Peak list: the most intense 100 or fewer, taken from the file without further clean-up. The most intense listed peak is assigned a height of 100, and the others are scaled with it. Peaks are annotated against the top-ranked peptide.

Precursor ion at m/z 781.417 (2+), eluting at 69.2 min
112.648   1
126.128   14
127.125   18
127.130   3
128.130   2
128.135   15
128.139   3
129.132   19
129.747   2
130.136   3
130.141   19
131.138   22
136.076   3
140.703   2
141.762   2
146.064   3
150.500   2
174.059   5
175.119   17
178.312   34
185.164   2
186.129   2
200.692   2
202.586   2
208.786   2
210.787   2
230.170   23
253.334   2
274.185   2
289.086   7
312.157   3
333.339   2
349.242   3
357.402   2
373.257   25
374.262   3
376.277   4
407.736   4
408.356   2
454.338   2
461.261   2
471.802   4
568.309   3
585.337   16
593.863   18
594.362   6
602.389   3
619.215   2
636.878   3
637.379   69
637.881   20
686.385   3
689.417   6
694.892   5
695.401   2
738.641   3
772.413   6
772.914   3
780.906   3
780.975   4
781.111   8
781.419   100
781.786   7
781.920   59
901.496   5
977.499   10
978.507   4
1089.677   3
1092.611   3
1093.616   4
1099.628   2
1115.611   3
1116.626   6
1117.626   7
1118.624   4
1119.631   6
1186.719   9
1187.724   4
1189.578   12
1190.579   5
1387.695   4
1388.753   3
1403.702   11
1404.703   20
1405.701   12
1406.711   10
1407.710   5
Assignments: 126.128 = reporter ion; 127.125 = reporter ion; 127.130 = reporter ion; 128.130 = reporter ion; 128.135 = reporter ion; 128.139 = reporter ion; 129.132 = reporter ion; 130.136 = reporter ion; 130.141 = reporter ion; 131.138 = reporter ion; 146.064 = a1; 174.059 = b1; 175.119 = y1; 230.170 = tag ion; 274.185 = y2; 289.086 = b2; 312.157 = int. PDV; 373.257 = y3; 374.262 = y3+i; 471.802 = y6^2; 568.309 = y5-NH3; 585.337 = y5; 593.863 = y8^2; 594.362 = y8^2+i; 602.389 = int. PFK(+229.16); 637.379 = y9^2; 637.881 = y9^2+i; 686.385 = y10-NH3^2; 689.417 = int. SPFK(+229.16); 694.892 = y10^2; 772.413 = precursor-H2O^2; 772.914 = precursor-H2O^2+i; 781.419 = precursor^2; 781.920 = precursor^2+i; 977.499 = b6; 978.507 = b6+i; 1186.719 = y8; 1187.724 = y8+i; 1189.578 = b8; 1190.579 = b8+i
Assignment: (+42.01)-MDSPFK(+229.16)PDVVR 0.99
Modifications: acetylation on the N-terminus and a TMT 6/10/11-plex tag on K6
Formula: C67[13C]4H113N16[15N]O20S
Calculated monoisotopic mass: 1560.8173 Da
Bond coverage: 8 of 10
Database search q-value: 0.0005
Protein: Peroxisomal 2,4-dienoyl-CoA reductase [(3E)-enoyl-CoA-producing] (At3g12800, Q9LTV6)
Taxon: Arabidopsis thaliana
Order not shown by the fragments: P4-F5, P7-D8

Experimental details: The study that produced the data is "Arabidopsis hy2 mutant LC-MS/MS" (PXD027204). Species sampled: Arabidopsis thaliana. Recorded for this sample: strain: Col-4; material: seedlings; genotype: wild type; medium: half-strength Murashige and Skoog, 1% sucrose, agar; fraction: 5. Digest: trypsin. Instrument and fragmentation method: Orbitrap Fusion Lumos, HCD.